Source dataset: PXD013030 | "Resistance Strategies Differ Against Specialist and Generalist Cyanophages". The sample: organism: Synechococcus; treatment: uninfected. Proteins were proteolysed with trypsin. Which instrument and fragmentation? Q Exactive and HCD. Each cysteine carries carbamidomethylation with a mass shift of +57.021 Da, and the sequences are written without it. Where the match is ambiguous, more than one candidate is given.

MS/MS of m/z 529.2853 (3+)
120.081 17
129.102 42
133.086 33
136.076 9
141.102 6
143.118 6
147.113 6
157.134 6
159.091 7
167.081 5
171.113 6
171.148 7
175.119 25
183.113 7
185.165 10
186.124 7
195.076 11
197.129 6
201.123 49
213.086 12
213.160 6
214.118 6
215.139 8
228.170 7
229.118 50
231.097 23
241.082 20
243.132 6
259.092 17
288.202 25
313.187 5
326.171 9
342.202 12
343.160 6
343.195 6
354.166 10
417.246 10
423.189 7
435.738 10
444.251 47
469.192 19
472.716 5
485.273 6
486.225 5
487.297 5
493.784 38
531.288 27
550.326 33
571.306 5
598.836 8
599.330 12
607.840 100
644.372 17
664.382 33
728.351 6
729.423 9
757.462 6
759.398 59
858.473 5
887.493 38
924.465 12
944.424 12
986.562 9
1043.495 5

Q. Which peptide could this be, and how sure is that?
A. EEIDLVKDLNELR 0.99

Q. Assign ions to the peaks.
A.
- 175.119: y1
- 185.165: int LV-CO
- 201.123: int ID-CO
- 213.160: int LV
- 215.139: int EI-CO
- 228.170: int VK
- 229.118: int ID
- 231.097: a2
- 241.082: b2-H2O
- 243.132: int EI
- 259.092: b2
- 288.202: y2
- 342.202: int IDL
- 343.160: int DLN
- 343.195: int VKD
- 354.166: b3-H2O
- 417.246: y3
- 435.738: y7-NH3(2+)
- 444.251: y7(2+)
- 469.192: b4-H2O
- 485.273: y8-NH3(2+)
- 493.784: y8(2+)
- 531.288: y4
- 550.326: y9(2+)
- 598.836: y10-H2O(2+)
- 599.330: y10-NH3(2+)
- 607.840: y10(2+)
- 644.372: y5
- 664.382: y11(2+)
- 759.398: y6
- 887.493: y7
- 924.465: b8-H2O
- 986.562: y8

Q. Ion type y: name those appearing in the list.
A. y1, y2, y3, y4, y5, y6, y7, y8, y9, y10 and y11.

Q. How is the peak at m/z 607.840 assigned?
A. It is y10(2+) at m/z 607.840: the last 10 residues (DLVKDLNELR), charge 2+.